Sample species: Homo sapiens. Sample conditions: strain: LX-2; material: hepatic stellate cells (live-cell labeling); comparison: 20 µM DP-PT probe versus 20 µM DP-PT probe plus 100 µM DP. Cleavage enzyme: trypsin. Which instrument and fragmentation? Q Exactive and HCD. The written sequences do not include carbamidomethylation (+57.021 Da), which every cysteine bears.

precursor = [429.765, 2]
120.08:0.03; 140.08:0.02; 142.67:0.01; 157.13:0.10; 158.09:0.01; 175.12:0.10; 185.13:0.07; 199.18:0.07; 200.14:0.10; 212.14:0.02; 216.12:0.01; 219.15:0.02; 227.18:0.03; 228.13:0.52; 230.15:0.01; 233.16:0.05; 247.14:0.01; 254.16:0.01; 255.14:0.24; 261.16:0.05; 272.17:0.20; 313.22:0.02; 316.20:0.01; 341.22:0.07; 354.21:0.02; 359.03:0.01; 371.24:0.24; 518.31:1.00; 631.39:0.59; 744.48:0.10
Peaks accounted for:
175.12 y1 +R
272.17 y2 +P
371.24 y3 +V
518.31 y4 +F
631.39 y5 +L
316.20 y5++
744.48 y6 +L
228.13 b2 +[Carbamyl]-AL
341.22 b3 +L
158.09 y1-NH3
254.16 y2-H2O
255.14 y2-NH3
354.21 y3-NH3
200.14 a2
313.22 a3
199.18 int. LL-CO
219.15 int. FV-CO
227.18 int. LL
233.16 int. LF-CO
247.14 int. FV
261.16 int. LF
120.08 F immonium
Sequence: [Carbamyl]-ALLFVPR (90%)
Calculated monoisotopic mass: 857.5123 Da
Bond coverage: 6 of 6
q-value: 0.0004
Precursor neutral mass: 857.515 Da